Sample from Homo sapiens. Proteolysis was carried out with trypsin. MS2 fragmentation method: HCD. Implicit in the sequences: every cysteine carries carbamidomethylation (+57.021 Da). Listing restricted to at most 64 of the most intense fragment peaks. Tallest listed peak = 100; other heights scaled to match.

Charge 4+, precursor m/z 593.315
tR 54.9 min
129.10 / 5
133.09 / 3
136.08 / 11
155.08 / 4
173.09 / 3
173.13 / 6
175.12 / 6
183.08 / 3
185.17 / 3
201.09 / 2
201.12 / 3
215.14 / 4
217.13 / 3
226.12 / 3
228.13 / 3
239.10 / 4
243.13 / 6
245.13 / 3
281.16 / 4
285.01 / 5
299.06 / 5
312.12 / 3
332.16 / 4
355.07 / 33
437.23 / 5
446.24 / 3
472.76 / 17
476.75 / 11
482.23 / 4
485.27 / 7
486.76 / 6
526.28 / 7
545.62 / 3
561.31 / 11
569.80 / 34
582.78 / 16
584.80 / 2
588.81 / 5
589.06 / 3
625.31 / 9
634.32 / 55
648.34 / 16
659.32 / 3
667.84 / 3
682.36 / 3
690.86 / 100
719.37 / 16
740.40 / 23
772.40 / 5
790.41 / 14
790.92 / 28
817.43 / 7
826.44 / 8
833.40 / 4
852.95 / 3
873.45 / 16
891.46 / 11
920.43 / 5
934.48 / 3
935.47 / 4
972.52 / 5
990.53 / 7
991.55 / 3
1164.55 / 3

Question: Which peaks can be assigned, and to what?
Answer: 175.12 (y1 +R) | 561.31 (y4 +ETR) | 281.16 (y4^2) | 226.12 (y5^3 +D) | 476.75 (y7^2 +YI) | 526.28 (y8^2 +V) | 569.80 (y9^2 +S) | 634.32 (y10^2 +E) | 690.86 (y11^2 +L) | 740.40 (y12^2 +V) | 790.92 (y13^2 +T) | 826.44 (y14^2 +A) | 485.27 (b4) | 648.34 (b5 +Y) | 719.37 (b6 +A) | 790.41 (b7 +A) | 891.46 (b8 +T) | 446.24 (b8^2) | 990.53 (b9 +V) | 659.32 (y5-NH3) | 934.48 (y7-H2O) | 935.47 (y7-NH3) | 625.31 (y10-H2O^2) | 817.43 (y14-H2O^2) | 852.95 (y15-H2O^2) | 772.40 (b7-H2O) | 873.45 (b8-H2O) | 437.23 (b8-H2O^2) | 972.52 (b9-H2O) | 486.76 (b9-H2O^2) | 588.81 (p-H2O^4) | 589.06 (p-NH3^4) | 155.08 (internal AT-H2O) | 173.09 (internal AT) | 173.13 (internal TV-CO) | 201.12 (internal TV) | 215.14 (internal LE-CO) | 228.13 (internal NL) | 243.13 (internal LE) | 136.08 (imm(Y))

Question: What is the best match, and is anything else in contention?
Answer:
  KNLEYAATVLESVYIDETRR (confidence 99%)

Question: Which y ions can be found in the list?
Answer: y1, y4, y5, y7, y8, y9, y10, y11, y12, y13 and y14.

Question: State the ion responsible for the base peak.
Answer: m/z 690.86 corresponds to y11^2, i.e. the last 11 residues (LESVYIDETRR), charge 2+.

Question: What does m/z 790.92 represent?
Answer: The identity of the m/z 790.92 peak is y13^2: the last 13 residues (TVLESVYIDETRR), charge 2+.

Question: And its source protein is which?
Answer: Dual specificity calcium/calmodulin-dependent 3',5'-cyclic nucleotide phosphodiesterase 1C (PDE1C, Q14123), residues 63 to 82.